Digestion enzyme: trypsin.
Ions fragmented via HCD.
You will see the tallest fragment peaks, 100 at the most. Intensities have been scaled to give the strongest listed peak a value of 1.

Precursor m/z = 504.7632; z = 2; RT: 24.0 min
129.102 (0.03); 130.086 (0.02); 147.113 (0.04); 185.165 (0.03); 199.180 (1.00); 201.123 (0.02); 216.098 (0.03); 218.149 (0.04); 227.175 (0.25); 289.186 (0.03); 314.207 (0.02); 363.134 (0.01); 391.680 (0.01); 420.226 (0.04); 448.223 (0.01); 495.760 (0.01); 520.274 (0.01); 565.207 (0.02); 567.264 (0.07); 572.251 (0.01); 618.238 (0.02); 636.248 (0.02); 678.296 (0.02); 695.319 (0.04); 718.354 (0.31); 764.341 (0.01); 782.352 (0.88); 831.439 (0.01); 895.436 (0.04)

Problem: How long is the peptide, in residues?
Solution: A total of 9 residues.

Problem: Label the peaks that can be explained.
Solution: 199.180 (a2), 782.352 (y7), 718.354 (y7-CH4SO), 227.175 (b2), 567.264 (y5), 218.149 (y2), 147.113 (y1), 695.319 (y6), 895.436 (y8), 420.226 (y4), 129.102 (y1-H2O), 216.098 (SQ internal), 289.186 (y3), 130.086 (y1-NH3), 678.296 (y6-NH3), 314.207 (b3), 201.123 (y2-NH3), 764.341 (y7-H2O), 391.680 (y7++), 363.134 (SQM[Oxidation] internal), 448.223 (y8++), 495.760 (p-H2O++), 831.439 (y8-CH4SO)

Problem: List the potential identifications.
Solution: LISQM[Oxidation]MAAK
How sure: fairly high, 95%

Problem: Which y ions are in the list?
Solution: y1, y2, y3, y4, y5, y6, y7 and y8.

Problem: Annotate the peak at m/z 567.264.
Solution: What appears at m/z 567.264 is y5, namely the last 5 residues (MMAAK), charge 1+.